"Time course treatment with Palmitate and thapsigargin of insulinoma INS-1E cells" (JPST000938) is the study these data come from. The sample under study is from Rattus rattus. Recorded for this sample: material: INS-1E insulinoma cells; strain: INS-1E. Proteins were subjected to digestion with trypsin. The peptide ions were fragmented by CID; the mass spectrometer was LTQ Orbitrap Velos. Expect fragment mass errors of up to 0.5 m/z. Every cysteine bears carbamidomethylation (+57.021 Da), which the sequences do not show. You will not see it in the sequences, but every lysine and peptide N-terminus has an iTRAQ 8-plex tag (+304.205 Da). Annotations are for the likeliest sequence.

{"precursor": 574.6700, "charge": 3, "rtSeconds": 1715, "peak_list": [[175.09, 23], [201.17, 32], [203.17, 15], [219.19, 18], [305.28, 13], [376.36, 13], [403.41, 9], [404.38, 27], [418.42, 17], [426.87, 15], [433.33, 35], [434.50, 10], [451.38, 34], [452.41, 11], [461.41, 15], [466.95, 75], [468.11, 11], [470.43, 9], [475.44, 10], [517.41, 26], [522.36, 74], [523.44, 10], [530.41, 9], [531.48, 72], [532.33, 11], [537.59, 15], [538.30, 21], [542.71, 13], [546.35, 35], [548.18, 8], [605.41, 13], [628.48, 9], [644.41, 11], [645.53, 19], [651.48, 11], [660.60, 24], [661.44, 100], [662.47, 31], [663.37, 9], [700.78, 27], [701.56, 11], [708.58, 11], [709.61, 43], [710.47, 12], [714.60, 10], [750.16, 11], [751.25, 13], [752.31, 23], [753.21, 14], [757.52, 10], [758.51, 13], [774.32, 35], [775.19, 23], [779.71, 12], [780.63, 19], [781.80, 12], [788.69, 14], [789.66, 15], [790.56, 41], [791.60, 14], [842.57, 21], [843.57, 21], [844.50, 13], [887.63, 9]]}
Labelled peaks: y1 (175.09); y3 (403.41); y4 2+ (418.42); y5 2+ (466.95); y6 2+ (531.48); y8 2+ (645.53); b1 (433.33); b2 (546.35); b3 (661.44); b4 (790.56); b5 (887.63); b6 2+ (660.60); b8 2+ (774.32); b3-NH3 (644.41); b1 iso1 (434.50); b3 iso1 (662.47); b4 iso1 (791.60)
Top candidate: QLDEPKLDR, almost certain
Bonds covered: 7 of 8
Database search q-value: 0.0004
Protein: Eukaryotic translation initiation factor 4B (Eif4b, Q5RKG9)
Position in protein: 390-398
Observed mass: 1720.988 Da